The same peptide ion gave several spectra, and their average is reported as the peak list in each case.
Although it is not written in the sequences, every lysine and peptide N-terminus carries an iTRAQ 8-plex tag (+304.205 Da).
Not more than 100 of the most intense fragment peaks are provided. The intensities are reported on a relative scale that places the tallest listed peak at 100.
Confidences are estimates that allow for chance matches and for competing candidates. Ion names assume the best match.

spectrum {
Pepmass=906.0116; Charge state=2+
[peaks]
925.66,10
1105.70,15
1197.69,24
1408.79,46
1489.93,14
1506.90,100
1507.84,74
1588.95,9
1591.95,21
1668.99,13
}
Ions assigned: 925.66 = y5-NH3 | 1105.70 = y6 | 1197.69 = b8
Peptide: VTNSYQSIYK, probability 60%

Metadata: In terms of species, the sample is from Arabidopsis thaliana. The experiment used CID for fragmentation. Low-resolution MS/MS; allow 0.5 m/z on fragment masses.